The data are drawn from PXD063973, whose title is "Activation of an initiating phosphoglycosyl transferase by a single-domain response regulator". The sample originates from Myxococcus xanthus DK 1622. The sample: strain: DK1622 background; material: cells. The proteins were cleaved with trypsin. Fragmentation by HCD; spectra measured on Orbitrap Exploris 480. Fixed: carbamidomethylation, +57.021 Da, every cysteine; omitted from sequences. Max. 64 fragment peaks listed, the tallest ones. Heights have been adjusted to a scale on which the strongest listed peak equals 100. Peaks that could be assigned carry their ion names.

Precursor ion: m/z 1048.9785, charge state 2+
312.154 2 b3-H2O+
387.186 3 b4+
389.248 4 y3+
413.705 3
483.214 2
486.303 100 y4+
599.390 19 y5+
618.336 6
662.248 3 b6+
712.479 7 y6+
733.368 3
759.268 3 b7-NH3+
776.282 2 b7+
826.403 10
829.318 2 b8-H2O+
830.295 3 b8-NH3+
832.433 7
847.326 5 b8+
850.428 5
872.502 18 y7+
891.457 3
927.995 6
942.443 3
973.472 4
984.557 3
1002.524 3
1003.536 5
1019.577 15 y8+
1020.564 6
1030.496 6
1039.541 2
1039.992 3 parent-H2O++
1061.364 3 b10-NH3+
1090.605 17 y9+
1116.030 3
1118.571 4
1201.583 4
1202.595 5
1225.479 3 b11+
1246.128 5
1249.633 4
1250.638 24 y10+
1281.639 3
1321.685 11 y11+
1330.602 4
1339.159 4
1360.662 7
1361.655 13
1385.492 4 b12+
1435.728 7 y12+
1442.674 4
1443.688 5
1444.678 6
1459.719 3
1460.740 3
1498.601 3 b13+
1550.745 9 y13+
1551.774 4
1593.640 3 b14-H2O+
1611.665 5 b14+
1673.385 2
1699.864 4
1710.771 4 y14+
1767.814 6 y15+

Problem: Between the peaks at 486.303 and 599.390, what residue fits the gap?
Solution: The difference is 113.087, which corresponds to leucine or isoleucine (L/I), residue mass 113.084.

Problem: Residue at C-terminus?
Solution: Arginine, R.

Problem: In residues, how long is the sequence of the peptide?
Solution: It contains 18 residues.

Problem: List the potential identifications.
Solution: ISEGCDNACAFCIIPTLR (0.99)

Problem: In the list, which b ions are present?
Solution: b4, b6, b7, b8, b11, b12, b13 and b14.

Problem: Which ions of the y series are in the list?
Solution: y3, y4, y5, y6, y7, y8, y9, y10, y11, y12, y13, y14 and y15.

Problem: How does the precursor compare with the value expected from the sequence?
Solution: With a calculated m/z of 1048.9817, the error comes to -3.1 ppm.

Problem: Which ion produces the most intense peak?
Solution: Peak at m/z 486.303, assigned y4+: the last 4 residues (PTLR), charge 1+.